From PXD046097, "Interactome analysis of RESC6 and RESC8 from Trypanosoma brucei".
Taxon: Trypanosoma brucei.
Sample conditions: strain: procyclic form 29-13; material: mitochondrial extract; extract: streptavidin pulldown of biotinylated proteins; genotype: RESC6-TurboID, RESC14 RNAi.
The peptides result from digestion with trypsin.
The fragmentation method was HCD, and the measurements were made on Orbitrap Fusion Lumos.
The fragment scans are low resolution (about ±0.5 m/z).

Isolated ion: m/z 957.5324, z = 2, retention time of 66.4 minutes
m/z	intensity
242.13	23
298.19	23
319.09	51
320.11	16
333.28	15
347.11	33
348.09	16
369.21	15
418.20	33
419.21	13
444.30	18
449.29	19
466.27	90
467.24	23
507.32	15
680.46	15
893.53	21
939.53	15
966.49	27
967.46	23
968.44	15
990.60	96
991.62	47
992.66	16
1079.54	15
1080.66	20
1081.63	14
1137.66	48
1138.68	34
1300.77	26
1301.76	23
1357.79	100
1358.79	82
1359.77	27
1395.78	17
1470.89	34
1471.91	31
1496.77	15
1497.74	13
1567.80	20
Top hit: TTIQLGYFPNVTLPPPR
Match probability: 0.99
Theoretical neutral mass: 1913.0411 Da; Precursor error: +4.8 ppm; Share of listed intensity explained: 62%; Backbone bonds with an ion: 9 of 16; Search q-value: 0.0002; From protein: Large ribosomal subunit protein uL29m (Tb09.160.5240, Q38EM7); Location: 286-302; Species: Trypanosoma brucei; Neutral mass: 1913.050 Da
Explained peaks: 298.19 [b3-H2O], 369.21 [y3], 444.30 [b4], 449.29 [y4-NH3], 466.27 [y4], 467.24 [y4 iso1], 680.46 [y6], 893.53 [y8], 990.60 [y9], 991.62 [y9 iso1], 1137.66 [y10], 1138.68 [y10 iso1], 1300.77 [y11], 1301.76 [y11 iso1], 1357.79 [y12], 1358.79 [y12 iso1], 1470.89 [y13], 1471.91 [y13 iso1]